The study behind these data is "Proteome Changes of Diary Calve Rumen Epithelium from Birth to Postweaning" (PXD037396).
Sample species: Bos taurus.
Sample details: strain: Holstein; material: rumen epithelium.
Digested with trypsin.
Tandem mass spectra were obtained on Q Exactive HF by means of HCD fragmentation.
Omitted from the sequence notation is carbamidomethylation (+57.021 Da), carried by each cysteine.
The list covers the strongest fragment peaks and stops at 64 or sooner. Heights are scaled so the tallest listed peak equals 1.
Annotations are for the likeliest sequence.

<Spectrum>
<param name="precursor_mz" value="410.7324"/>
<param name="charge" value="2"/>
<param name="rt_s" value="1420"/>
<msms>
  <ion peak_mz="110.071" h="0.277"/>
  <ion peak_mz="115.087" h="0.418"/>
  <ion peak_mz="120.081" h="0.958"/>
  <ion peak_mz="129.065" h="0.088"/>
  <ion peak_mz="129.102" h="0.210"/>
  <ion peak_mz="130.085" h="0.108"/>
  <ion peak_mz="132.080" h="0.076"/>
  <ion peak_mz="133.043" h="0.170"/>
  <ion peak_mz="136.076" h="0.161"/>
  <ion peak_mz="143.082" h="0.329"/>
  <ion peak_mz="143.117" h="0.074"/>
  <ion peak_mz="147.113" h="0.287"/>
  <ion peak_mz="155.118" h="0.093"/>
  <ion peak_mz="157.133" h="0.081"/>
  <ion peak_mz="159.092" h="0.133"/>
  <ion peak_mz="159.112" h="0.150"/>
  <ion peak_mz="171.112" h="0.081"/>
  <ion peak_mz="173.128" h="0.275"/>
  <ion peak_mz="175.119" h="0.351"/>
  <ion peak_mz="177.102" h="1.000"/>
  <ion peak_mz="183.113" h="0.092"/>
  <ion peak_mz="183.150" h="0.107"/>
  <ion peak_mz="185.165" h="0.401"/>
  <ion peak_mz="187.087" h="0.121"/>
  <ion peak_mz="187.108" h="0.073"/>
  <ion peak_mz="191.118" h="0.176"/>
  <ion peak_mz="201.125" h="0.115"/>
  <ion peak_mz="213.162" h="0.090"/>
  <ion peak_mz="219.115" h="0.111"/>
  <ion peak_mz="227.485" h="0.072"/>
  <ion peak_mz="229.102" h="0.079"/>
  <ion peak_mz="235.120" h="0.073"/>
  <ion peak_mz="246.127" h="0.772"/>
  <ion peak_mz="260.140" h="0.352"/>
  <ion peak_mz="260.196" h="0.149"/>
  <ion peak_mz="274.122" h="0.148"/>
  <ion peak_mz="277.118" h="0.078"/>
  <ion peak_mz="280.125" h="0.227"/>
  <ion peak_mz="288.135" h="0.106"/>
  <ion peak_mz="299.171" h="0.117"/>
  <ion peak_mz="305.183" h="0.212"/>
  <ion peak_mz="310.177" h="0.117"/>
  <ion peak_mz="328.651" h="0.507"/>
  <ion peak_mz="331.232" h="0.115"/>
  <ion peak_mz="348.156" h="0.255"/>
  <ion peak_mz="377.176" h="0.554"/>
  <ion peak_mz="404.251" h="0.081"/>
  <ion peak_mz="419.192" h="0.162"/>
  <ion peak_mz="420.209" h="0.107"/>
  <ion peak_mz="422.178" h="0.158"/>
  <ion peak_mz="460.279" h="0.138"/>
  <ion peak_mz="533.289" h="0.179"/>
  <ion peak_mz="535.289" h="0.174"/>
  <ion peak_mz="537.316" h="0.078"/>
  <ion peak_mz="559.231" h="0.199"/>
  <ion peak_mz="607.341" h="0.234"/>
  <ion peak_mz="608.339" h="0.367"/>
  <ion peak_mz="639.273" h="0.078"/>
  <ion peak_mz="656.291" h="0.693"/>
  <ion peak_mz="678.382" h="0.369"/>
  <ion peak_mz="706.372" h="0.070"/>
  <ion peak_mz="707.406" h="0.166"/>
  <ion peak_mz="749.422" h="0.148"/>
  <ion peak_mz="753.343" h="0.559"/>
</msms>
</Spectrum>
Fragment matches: a2 = 115.087; immonium F = 120.081; y1-H2O = 129.102; y1-NH3 = 130.085; b2 = 143.082; y1 = 147.113; y2 = 260.196; y3 = 331.232; internal-AFE = 348.156; internal-AAFE = 419.192; y4 = 460.279; y5 = 607.341; y6 = 678.382; y7 = 749.422
Proposed peptides:
1. AAAFEALK [near certain, 99%]
PTMs: none
Calculated mass: 819.4491 Da
Error: +1.5 ppm
Bonds covered: 7 of 7
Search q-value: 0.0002
Protein match: Large ribosomal subunit protein mL63 (MRPL57, Q3ZC04)
Protein positions: 68-75
Protein's organism: Bos taurus
Precursor neutral mass: 819.450 Da